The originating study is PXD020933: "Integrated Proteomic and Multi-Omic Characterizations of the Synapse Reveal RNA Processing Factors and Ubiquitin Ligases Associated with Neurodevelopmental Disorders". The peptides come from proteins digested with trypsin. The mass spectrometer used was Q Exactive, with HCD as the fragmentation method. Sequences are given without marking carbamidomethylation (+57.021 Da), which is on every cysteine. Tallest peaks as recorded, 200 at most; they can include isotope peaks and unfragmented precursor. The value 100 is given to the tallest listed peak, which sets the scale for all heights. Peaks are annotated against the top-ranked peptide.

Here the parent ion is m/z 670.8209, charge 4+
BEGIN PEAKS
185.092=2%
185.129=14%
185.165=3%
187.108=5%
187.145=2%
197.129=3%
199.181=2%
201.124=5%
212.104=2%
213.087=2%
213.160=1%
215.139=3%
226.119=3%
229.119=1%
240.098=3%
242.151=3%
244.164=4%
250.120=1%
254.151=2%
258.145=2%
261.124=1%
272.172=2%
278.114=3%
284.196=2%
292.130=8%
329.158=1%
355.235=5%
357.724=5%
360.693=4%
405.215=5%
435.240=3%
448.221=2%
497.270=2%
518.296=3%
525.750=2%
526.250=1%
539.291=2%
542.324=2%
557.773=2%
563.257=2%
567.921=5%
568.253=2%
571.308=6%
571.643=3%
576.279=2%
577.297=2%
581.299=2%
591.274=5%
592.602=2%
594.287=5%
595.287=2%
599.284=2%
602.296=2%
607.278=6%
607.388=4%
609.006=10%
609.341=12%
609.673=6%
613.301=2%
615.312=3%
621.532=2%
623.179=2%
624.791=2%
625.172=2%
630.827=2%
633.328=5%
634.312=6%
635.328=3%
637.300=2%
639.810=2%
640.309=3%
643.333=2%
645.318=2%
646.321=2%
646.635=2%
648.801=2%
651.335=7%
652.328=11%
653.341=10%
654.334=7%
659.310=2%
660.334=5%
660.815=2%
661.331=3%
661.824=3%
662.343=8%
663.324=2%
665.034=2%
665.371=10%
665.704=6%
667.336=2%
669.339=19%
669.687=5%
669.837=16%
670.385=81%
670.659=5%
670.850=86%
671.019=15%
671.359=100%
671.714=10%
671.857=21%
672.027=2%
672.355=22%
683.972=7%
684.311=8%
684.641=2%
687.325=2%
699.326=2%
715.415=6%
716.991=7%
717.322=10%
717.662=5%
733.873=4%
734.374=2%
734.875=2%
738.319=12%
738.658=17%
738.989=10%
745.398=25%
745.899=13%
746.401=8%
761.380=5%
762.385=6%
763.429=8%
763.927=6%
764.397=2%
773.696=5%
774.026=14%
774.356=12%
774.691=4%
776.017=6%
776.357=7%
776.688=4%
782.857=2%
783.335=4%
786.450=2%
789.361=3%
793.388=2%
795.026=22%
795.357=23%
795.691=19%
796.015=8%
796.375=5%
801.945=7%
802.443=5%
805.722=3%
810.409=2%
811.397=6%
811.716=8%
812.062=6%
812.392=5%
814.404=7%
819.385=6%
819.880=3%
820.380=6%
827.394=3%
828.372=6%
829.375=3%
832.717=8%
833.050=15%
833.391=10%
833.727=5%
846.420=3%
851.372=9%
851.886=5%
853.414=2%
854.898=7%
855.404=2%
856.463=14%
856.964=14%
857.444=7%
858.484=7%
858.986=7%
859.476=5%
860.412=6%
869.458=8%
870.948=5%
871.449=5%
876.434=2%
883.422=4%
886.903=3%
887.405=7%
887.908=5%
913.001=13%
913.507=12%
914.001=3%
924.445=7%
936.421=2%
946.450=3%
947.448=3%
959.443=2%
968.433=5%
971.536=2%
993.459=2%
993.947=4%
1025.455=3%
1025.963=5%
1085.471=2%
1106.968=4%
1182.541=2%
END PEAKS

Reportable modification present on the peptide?
Yes, the following: oxidation on M12.

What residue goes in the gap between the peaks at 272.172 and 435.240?
A difference of 163.068 is observed; it matches tyrosine (Y), residue mass 163.063.

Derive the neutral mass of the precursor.
2679.254 Da, obtained as 4 × (m/z − 1.00728).

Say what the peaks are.
272.172 = y2 +PR; 435.240 = y3 +Y; 360.693 = y5(2+) +RE; 993.459 = y8 +ASD; 525.750 = y9(2+) +G; 594.287 = y10(2+) +H; 782.857 = y13(2+) +EM(ox)T; 851.372 = y14(2+) +H; 567.921 = y14(3+); 886.903 = y15(2+) +A; 968.433 = y16(2+) +Y; 1025.455 = y17(2+) +N; 683.972 = y17(3+); 1106.968 = y18(2+) +Y; 738.319 = y18(3+); 776.017 = y19(3+) +L; 795.026 = y20(3+) +G; 832.717 = y21(3+) +I; 624.791 = y21(4+); 185.129 = b2 +AI; 355.235 = b4 +IG; 854.898 = y15-CH4SO(2+); 284.196 = int IIG; 448.221 = int GLYN; 526.250 = y9(2+) M+1; 568.253 = y14(3+) M+1; 684.311 = y17(3+) M+1; 684.641 = y17(3+) M+2; 738.658 = y18(3+) M+1; 738.989 = y18(3+) M+2; 776.357 = y19(3+) M+1; 776.688 = y19(3+) M+2; 795.357 = y20(3+) M+1; 795.691 = y20(3+) M+2; 833.050 = y21(3+) M+1; 833.391 = y21(3+) M+2; 833.727 = y21(3+) M+3; 855.404 = y15-CH4SO(2+) M+1; 1025.963 = y17(2+) M+1

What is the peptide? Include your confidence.
#1 AIIGLYNYAHEM(ox)THGASDREYPR - 0.99